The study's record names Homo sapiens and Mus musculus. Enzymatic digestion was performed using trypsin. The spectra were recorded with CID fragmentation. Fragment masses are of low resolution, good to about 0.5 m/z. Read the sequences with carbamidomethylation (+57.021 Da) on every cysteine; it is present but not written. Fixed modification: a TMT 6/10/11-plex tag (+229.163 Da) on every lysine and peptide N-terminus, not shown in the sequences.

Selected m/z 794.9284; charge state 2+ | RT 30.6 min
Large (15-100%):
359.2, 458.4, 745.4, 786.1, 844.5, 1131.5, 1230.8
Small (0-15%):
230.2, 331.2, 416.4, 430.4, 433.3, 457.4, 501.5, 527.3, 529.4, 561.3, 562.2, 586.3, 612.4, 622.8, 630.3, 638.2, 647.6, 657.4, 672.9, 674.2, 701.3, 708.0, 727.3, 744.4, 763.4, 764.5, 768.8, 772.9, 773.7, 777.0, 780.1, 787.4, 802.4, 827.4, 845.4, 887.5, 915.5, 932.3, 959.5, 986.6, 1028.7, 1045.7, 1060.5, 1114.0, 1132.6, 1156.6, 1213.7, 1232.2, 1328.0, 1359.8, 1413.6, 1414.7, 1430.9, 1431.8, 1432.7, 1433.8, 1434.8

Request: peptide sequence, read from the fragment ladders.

Precursor record: m/z 794.9284 | charge 2+ | neutral mass 1587.842 Da.

y ladder (C-terminus first), start = water + proton (19.018):
y ion 433.3: +414.3 = a gap consistent with G + K(+229.16)
y ion 561.3: +128.0 = Q
y ion 674.2: +112.9 = L/I
y ion 787.4: +113.2 = L/I
y ion 844.5: +57.1 = G
y ion 959.5: +115.0 = D
y ion 1060.5: +101.0 = T
y ion 1131.5: +71.0 = A
y ion 1230.8: +99.3 = V
Delta mass, final y ion to intact peptide (MH+): 358.0 = E with the terminal +229.16

For the b series, read from the N-terminus and start from a proton (1.007):
b1 359.2: +358.2 = E with the terminal +229.16
b2 458.4: +99.2 = V
b3 529.4: +71.0 = A
b4 630.3: +100.9 = T
b5 745.4: +115.1 = D
b6 802.4: +57.0 = G
b7 915.5: +113.1 = L/I
b8 1028.7: +113.2 = L/I
b9 1156.6: +127.9 = Q
b ion 1414.7: +258.1 = maybe E + E
Spacing between the final b ion and MH+ minus water: 156.1 = R

Combined: EVATDGLLQ[258.1]R. These steps give only the mass of each gap. Mass does not tell L from I, so L stands for either.

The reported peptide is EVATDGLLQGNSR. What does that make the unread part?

GNS accounts for the 258.1 gap (calc. 258.096).
Total: 1587.842 Da calculated, 1587.842 Da from the precursor.

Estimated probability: 0.99
Annotated peaks: a1 (331.2); b1 (359.2); a2 (430.4); y4 (433.3); b2 (458.4); b3 (529.4); y5 (561.3); y5 13C (562.2); b4-H2O (612.4); b4 (630.3); y6 (674.2); b5-H2O (727.3); b5 (745.4); precursor-H2O^2+ (786.1); y7 (787.4); b6 (802.4); y8-NH3 (827.4); y8 (844.5); y8 13C (845.4); b7 (915.5); y9 (959.5); b8 (1028.7); y10 (1060.5); y11 (1131.5); y11 13C (1132.6); b9 (1156.6); y12 (1230.8); b12 (1414.7)